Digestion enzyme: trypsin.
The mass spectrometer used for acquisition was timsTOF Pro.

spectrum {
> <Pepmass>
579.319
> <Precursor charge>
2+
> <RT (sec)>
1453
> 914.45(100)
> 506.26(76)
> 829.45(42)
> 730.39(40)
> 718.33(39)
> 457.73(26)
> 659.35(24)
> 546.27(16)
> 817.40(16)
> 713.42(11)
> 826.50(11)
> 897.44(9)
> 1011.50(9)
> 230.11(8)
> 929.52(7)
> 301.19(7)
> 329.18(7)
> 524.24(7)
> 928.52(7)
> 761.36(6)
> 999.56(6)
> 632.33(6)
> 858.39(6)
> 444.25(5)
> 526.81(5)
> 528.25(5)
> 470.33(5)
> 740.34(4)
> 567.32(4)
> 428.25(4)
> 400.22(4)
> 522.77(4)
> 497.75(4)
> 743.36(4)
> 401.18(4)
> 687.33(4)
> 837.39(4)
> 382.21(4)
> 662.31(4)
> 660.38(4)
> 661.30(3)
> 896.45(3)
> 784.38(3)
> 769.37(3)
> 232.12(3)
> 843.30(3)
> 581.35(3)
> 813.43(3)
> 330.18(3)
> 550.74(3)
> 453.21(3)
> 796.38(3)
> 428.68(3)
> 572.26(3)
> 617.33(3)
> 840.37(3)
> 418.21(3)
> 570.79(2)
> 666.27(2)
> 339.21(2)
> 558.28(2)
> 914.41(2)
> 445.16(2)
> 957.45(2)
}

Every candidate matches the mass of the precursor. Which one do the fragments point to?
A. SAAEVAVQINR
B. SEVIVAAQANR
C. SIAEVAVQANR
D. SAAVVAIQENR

Best fit: D

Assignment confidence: 99%
Matched peaks: 230.11 -> b3, 301.19 -> a4, 329.18 -> b4, 330.18 -> y5²⁺, 401.18 -> y3-NH3, 418.21 -> y3, 428.25 -> b5, 528.25 -> y4-H2O, 546.27 -> y4, 659.35 -> y5, 730.39 -> y6, 829.45 -> y7, 928.52 -> y8, 999.56 -> y9
Probable second peptide in the scan: FPPVGHAYDR, 2+, precursor 579.79. Ions: 718.33 -> y6, 817.40 -> y7, 914.45 -> y8, 1011.50 -> y9